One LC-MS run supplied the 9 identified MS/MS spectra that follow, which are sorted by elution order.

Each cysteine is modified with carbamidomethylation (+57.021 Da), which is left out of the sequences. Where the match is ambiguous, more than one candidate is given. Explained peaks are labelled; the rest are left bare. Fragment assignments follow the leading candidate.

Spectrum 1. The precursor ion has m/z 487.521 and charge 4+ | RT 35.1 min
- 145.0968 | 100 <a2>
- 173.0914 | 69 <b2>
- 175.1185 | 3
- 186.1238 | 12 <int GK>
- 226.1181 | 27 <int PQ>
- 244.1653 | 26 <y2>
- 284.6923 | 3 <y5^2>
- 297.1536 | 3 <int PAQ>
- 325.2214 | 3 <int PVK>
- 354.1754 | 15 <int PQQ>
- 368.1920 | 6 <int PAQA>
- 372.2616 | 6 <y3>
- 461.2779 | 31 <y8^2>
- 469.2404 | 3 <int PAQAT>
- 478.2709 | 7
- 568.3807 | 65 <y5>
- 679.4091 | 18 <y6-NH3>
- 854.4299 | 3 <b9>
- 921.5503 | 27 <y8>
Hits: {"TAEAGKPAQATPQQPVKPK": "highly likely, 85%", "AAEASKPAQATPQQPVKPK": "less likely, 5%"}
The evidence is split between these peptides.
Calculated monoisotopic mass: 1946.0585 Da; Bonds covered: 6 of 18; Measured neutral mass: 1946.055 Da

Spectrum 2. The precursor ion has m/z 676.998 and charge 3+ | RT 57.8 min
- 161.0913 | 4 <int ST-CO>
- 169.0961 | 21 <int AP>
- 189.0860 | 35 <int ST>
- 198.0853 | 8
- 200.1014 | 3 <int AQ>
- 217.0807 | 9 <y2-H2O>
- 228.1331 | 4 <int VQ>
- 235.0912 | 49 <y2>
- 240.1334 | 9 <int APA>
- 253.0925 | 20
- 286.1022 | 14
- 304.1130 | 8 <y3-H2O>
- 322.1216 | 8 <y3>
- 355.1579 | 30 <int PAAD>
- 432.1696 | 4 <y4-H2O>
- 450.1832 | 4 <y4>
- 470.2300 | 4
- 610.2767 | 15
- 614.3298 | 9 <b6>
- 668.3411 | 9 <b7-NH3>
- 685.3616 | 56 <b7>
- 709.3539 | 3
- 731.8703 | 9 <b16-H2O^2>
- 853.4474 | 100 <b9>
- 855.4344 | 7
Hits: {"SKAQAQAPAPAADTATVQSTD": "highly likely, 90%"}
Calculated monoisotopic mass: 2027.9760 Da; Bonds covered: 6 of 20; Measured neutral mass: 2027.972 Da

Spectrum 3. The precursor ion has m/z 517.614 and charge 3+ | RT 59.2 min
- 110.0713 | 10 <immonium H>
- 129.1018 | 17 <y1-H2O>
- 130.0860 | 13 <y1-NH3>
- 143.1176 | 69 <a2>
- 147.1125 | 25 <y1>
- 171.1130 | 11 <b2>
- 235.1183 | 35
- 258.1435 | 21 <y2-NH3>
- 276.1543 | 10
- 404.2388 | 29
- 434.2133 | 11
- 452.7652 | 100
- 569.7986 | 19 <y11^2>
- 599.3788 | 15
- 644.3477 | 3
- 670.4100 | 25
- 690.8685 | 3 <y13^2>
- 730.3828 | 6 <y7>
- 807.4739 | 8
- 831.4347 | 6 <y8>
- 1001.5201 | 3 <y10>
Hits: {"AVLEHGITGNGQVQK": "highly likely, 90%"}
Calculated monoisotopic mass: 1549.8213 Da; Bonds covered: 6 of 14; Measured neutral mass: 1549.820 Da
Another precursor seems to contribute: GAPHAPLIEK/2 at m/z 516.79, with y2 276.1543, b5 434.2133, y5 599.3788, b7 644.3477, y6 670.4100, y7 807.4739

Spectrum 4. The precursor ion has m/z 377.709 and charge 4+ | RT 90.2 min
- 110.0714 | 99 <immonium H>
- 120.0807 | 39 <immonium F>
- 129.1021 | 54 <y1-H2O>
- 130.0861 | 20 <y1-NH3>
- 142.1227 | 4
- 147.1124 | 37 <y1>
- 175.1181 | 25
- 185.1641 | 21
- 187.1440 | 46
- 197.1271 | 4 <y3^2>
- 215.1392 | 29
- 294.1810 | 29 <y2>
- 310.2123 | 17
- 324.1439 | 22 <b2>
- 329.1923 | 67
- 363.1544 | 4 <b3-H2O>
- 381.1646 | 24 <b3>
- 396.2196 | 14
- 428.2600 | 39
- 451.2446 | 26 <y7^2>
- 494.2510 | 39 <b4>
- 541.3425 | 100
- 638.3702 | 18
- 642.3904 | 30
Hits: {"HWGLIHKNEVFK": "almost certain, 99%"}
Calculated monoisotopic mass: 1506.8096 Da; Bonds covered: 7 of 11; Measured neutral mass: 1506.807 Da
Another precursor seems to contribute: LTLVPGR/2 at m/z 378.24, with y1 175.1181, b2 215.1392, y3 329.1923, y4 428.2600, y5 541.3425, y6 642.3904

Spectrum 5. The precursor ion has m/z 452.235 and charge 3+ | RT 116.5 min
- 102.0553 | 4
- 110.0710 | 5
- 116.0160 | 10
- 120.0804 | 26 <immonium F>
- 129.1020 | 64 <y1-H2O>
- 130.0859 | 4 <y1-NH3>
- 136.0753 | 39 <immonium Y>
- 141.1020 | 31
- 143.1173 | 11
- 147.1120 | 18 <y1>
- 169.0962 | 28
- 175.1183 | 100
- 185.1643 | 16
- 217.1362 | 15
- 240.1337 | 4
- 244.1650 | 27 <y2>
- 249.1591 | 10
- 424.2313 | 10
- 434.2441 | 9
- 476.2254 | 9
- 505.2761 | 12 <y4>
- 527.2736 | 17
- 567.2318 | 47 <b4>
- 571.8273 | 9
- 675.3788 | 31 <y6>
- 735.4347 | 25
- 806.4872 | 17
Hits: {"RYSCIGLFNPK": "almost certain, 99%"}
Calculated monoisotopic mass: 1353.6863 Da; Bonds covered: 5 of 10; Measured neutral mass: 1353.683 Da

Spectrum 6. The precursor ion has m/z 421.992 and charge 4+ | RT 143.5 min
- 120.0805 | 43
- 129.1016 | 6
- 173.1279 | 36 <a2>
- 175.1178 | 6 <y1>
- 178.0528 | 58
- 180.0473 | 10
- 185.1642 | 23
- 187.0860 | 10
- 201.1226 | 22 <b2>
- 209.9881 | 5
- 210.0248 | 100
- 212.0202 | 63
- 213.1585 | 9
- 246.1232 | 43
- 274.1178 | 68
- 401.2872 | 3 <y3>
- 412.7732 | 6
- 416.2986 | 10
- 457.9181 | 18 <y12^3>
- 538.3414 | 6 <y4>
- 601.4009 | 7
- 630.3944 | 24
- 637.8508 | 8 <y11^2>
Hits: {"TVIPGLNDSHLHLIR": "highly likely, 90%"}
Calculated monoisotopic mass: 1683.9420 Da; Bonds covered: 6 of 14; Measured neutral mass: 1683.939 Da

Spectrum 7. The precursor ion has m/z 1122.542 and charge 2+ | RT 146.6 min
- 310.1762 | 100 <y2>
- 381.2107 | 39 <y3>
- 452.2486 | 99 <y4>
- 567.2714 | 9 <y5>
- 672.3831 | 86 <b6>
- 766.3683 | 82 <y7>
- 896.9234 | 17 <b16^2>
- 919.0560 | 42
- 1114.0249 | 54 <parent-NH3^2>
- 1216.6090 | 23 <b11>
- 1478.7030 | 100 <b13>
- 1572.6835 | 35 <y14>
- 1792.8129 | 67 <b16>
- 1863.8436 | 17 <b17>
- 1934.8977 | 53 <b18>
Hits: {"VRVVSMPCTSVFDAQDAAYK": "highly likely, 90%"}
Calculated monoisotopic mass: 2243.0715 Da; Bonds covered: 7 of 19; Measured neutral mass: 2243.069 Da

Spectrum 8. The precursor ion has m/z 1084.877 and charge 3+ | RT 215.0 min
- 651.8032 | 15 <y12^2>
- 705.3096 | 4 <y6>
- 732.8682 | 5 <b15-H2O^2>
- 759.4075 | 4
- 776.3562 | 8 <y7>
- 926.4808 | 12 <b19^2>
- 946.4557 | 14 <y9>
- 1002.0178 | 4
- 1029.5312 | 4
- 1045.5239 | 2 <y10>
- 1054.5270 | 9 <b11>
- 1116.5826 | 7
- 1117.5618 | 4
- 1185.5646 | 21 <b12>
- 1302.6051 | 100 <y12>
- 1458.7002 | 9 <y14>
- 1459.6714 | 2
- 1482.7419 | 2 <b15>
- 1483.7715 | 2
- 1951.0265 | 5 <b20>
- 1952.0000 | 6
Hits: {"ADAYGHGIGLVMPSIIAQGVPCVAVASNEEAR": "highly likely, 90%"}
Calculated monoisotopic mass: 3251.6067 Da; Bonds covered: 10 of 31; Measured neutral mass: 3251.609 Da

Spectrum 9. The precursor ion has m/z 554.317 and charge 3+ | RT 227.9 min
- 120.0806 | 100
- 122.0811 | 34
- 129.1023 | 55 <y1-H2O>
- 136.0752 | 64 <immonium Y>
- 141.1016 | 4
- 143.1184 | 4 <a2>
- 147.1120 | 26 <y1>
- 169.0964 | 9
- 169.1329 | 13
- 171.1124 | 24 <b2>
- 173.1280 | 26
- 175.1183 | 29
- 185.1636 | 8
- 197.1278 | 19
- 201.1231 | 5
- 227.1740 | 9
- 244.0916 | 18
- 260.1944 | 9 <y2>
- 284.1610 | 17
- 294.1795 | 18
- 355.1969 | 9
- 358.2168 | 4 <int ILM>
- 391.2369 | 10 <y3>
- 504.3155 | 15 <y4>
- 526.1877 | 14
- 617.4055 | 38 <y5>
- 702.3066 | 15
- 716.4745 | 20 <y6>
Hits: {"IGLPAYSNEVILMLK": "almost certain, 99%"}
Calculated monoisotopic mass: 1659.9270 Da; Bonds covered: 7 of 14; Measured neutral mass: 1659.929 Da

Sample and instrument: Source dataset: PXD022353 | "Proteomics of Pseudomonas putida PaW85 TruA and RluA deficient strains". Sample origin: Pseudomonas putida KT2440. Experimental condition: strain: PaW85 (KT2440 isogenic); material: whole cells; genotype: rluA deletion; medium: M9 glucose + casamino acids; time: mid-log phase. Proteins were cut into peptides with trypsin. Mass spectrometer used: LTQ Orbitrap XL.